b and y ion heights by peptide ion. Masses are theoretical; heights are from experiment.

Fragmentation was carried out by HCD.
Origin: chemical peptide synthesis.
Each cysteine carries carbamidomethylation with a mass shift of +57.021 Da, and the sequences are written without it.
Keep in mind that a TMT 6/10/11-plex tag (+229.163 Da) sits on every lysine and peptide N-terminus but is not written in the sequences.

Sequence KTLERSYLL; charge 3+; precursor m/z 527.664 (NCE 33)
245.186[57] "y2" / 294.218[100] "b1(2+)" / 344.742[50] "b2(2+)" / 401.284[43] "b3(2+)" / 465.805[89] "b4(2+)"
543.855[18] "b5(2+)" / 587.371[11] "b6(2+)" / 651.382[100] "y5" / 668.903[54] "b7(2+)" / 725.445[61] "b8(2+)"
780.425[18] "y6" / 893.509[18] "y7" / 994.557[36] "y8"

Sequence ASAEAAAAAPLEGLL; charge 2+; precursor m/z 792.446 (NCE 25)
245.186[2] "y2" / 302.207[1] "y3" / 431.250[3] "y4" / 641.387[30] "y6" / 659.356[3] "b5"
712.424[6] "y7" / 730.393[7] "b6" / 801.430[10] "b7" / 872.468[27] "b8" / 943.505[100] "b9"
1153.641[3] "b11" / 1282.684[2] "b12" / 1339.706[2] "b13"

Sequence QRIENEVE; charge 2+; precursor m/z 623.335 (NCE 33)
148.060[14] "y1" / 247.129[10] "y2" / 358.229[3] "b1" / 378.732[13] "b4(2+)" / 435.753[7] "b5(2+)"
500.275[100] "b6(2+)" / 514.330[4] "b2" / 549.809[74] "b7(2+)" / 756.457[3] "b4" / 870.500[4] "b5"
999.542[11] "b6"

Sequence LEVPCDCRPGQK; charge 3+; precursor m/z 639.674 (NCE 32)
329.708[5] "y4(2+)" / 343.254[6] "b1" / 376.276[5] "y1" / 407.758[1] "y5(2+)" / 472.297[11] "b2"
487.774[100] "y6(2+)" / 504.334[2] "y2" / 561.356[1] "y3" / 571.365[19] "b3" / 630.307[10] "b8(2+)"
658.409[17] "y4" / 673.829[13] "y9(2+)" / 707.344[1] "b10(2+)" / 723.363[10] "y10(2+)" / 771.374[2] "b11(2+)"
787.884[11] "y11(2+)" / 828.449[1] "b5" / 943.476[37] "b6" / 1103.506[1] "b7" / 1346.651[3] "y9"

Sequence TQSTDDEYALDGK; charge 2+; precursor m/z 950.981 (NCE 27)
331.218[11] "b1" / 376.276[8] "y1" / 433.297[100] "y2" / 459.276[10] "b2" / 546.308[5] "b3"
548.324[12] "y3" / 647.356[5] "b4" / 661.408[8] "y4" / 732.445[7] "y5" / 762.383[23] "b5"
877.410[31] "b6" / 895.509[8] "y6" / 1006.453[10] "b7" / 1024.551[19] "y7" / 1139.578[17] "y8"
1169.516[6] "b8" / 1240.553[9] "b9" / 1254.605[5] "y9" / 1353.637[6] "b10" / 1355.653[5] "y10"
1442.685[6] "y11" / 1468.664[47] "b11" / 1525.686[3] "b12" / 1570.743[3] "y12"

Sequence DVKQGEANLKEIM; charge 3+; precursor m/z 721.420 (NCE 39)
150.058[5] "y1" / 263.142[3] "y2" / 345.197[89] "b1" / 401.265[20] "b3(2+)" / 444.266[31] "b2"
465.295[27] "b4(2+)" / 493.805[22] "b5(2+)" / 558.327[76] "b6(2+)" / 593.845[30] "b7(2+)" / 650.867[100] "b8(2+)"
707.409[39] "b9(2+)" / 749.443[26] "y4" / 801.523[9] "b3" / 859.997[9] "y11(2+)" / 862.527[14] "y5"
909.532[17] "y12(2+)" / 950.559[4] "b11(2+)" / 976.570[14] "y6" / 986.604[4] "b5" / 1047.607[17] "y7"
1115.646[9] "b6" / 1176.650[3] "y8" / 1186.683[6] "b7" / 1233.671[12] "y9" / 1300.726[11] "b8"
1361.730[6] "y10" / 1413.810[5] "b9"

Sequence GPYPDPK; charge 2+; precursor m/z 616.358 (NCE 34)
287.192[8] "b1" / 376.276[3] "y1" / 473.328[100] "y2" / 547.308[8] "b3" / 685.408[6] "y4"
759.387[55] "b5" / 945.524[2] "y6"

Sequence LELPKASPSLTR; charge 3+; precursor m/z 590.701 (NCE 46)
175.119[64] "y1" / 276.167[8] "y2" / 287.171[1] "y5(2+)" / 343.254[38] "b1" / 389.251[5] "y3"
472.297[100] "b2" / 476.283[3] "y4" / 520.349[27] "b5(2+)" / 544.835[2] "y8(2+)" / 555.868[17] "b6(2+)"
573.336[22] "y5" / 585.381[63] "b3" / 593.361[23] "y9(2+)" / 599.384[21] "b7(2+)" / 647.910[1] "b8(2+)"
649.903[8] "y10(2+)" / 660.367[13] "y6" / 682.434[9] "b4" / 691.426[10] "b9(2+)" / 714.425[5] "y11(2+)"
731.405[17] "y7" / 798.492[4] "b11(2+)" / 1088.662[3] "y8" / 1185.715[14] "y9" / 1197.761[1] "b7"
1298.799[2] "y10" / 1427.842[2] "y11"

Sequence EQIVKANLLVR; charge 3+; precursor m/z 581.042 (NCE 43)
175.119[100] "y1" / 274.187[9] "y2" / 359.213[34] "b1" / 387.271[7] "y3" / 487.271[43] "b2"
500.355[6] "y4" / 521.850[6] "y7(2+)" / 528.845[28] "b5(2+)" / 564.363[18] "b6(2+)" / 571.385[7] "y8(2+)"
600.355[29] "b3" / 614.398[8] "y5" / 621.385[85] "b7(2+)" / 627.927[6] "y9(2+)" / 677.927[28] "b8(2+)"
685.436[12] "y6" / 691.956[10] "y10(2+)" / 699.424[14] "b4" / 734.469[10] "b9(2+)" / 784.003[7] "b10(2+)"
1042.693[3] "y7" / 1141.762[4] "y8" / 1254.846[1] "y9" / 1354.846[2] "b8" / 1382.905[1] "y10"

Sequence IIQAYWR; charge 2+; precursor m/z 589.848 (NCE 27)
175.119[72] "y1" / 343.254[57] "b1" / 361.198[9] "y2" / 456.338[31] "b2" / 524.262[6] "y3"
584.397[43] "b3" / 595.299[12] "y4" / 655.434[82] "b4" / 723.357[27] "y5" / 818.497[100] "b5"
836.441[80] "y6" / 1004.577[22] "b6"

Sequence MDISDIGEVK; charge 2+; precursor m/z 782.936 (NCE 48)
361.211[21] "b1" / 376.276[29] "y1" / 475.344[14] "y2" / 476.238[100] "b2" / 589.322[10] "b3"
604.387[3] "y3" / 661.408[9] "y4" / 676.354[8] "b4" / 774.492[4] "y5" / 791.381[41] "b5"
904.465[3] "b6" / 961.486[5] "b7" / 1090.529[2] "b8"

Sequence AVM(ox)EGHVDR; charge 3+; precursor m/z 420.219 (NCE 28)
175.119[50] "y1" / 263.640[81] "y4(2+)" / 290.146[25] "y2" / 292.151[86] "y5(2+)" / 301.207[11] "b1"
356.672[6] "y6(2+)" / 389.214[100] "y3" / 400.276[77] "b2" / 430.190[6] "y7(2+)" / 435.721[34] "b6(2+)"
479.724[6] "y8(2+)" / 526.273[55] "y4" / 542.768[26] "b8(2+)" / 547.311[24] "b3" / 583.295[48] "y5"
676.354[22] "b4" / 712.337[26] "y6" / 733.375[20] "b5"

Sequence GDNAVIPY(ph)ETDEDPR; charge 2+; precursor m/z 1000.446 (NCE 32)
175.119[5] "y1" / 272.172[100] "y2" / 402.219[6] "b2" / 516.262[4] "b3" / 587.299[7] "b4"
686.367[18] "b5" / 799.451[26] "b6" / 1201.441[4] "y9" / 1314.525[2] "y10" / 1484.651[1] "b11"
1728.720[7] "b13"